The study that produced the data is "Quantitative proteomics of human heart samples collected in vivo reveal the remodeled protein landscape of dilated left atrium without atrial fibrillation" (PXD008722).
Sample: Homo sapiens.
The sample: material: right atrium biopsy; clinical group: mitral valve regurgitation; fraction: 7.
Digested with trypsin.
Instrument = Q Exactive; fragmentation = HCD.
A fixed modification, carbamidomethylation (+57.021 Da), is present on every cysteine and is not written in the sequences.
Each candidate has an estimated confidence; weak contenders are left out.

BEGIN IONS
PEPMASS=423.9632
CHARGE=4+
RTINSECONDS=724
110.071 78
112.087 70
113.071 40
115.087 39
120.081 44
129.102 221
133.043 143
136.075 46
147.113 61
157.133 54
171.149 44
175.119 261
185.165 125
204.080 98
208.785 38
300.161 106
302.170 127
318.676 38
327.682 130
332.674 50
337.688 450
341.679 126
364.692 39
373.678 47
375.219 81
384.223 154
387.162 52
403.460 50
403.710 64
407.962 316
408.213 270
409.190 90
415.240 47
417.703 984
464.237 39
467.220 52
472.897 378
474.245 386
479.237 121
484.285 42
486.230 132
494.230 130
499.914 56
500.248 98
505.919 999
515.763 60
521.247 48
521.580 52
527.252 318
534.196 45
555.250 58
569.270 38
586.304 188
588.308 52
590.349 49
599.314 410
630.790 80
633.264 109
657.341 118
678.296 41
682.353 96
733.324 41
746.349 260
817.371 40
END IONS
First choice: IVRDDM[Oxidation]LCAGNTRR
Estimated probability: 99%
PTMs: oxidation on M6; Molecular formula: C66H117N25O23S2; Bond coverage: 9 of 13; Measured neutral mass: 1691.824 Da; Residues the ladder does not order: R3-D4, G10-R13
Assignments: {"y1": 175.119, "y5^2": 302.170, "y6^2": 337.688, "y7^2": 417.703, "y8^2": 474.245, "y12^3": 494.230, "y13^3": 527.252, "b4": 484.285, "b5": 599.314, "b5^2": 300.161, "b6": 746.349, "b6^2": 373.678, "y3-NH3": 415.240, "y5-NH3": 586.304, "y6-NH3": 657.341, "y7-NH3": 817.371, "y7-NH3^2": 409.190, "b6-CH4SO": 682.353, "a2": 185.165, "precursor-CH4SO^4": 407.962, "int RDD": 387.162, "int VRDD": 486.230, "int RDDM[Oxidation]": 534.196, "imm R-NH3": 112.087, "imm C(cam)": 133.043, "precursor-CH4SO^4 iso1": 408.213}